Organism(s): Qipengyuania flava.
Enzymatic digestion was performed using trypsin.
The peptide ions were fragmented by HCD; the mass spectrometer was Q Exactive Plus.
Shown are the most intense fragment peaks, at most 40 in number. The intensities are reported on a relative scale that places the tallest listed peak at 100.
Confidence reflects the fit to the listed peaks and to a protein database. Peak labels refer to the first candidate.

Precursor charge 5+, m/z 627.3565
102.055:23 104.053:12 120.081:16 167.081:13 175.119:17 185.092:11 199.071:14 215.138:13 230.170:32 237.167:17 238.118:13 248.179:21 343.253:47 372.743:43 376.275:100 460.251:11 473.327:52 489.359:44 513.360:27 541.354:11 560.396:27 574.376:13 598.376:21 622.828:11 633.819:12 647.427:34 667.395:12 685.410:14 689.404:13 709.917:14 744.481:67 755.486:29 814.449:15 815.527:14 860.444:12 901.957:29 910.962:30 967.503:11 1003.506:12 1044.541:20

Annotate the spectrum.
y1+ at 376.28 | y2+ at 489.36 | y3+ at 560.40 | y4+ at 647.43 | y5+ at 744.48 | y5++ at 372.74 | b1+ at 343.25 | b3+ at 541.35 | b4+ at 598.38 | b5+ at 685.41 | b6+ at 814.45 | b14++ at 860.44 | b15++ at 910.96 | b16++ at 967.50 | b5-H2O+ at 667.40 | b15-H2O++ at 901.96 | b18-H2O++ at 1044.54 | a3+ at 513.36 | int(PS-H2O) at 167.08 | int(PS) at 185.09 | int(IT) at 215.14 | immonium E at 102.06 | immonium F at 120.08 | tag ion at 230.17

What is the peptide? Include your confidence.
[+229.1629]-LPTGSESAITDRDFTIATLVAPSALK[+229.1629]
Confidence in the match: 0.99

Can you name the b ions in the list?
b1, b3, b4, b5, b6, b14, b15 and b16.

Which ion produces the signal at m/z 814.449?
The ion observed at m/z 814.449 is b6+. It represents the first 6 residues (LPTGSE), charge 1+.

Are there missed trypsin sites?
1 found, after R12.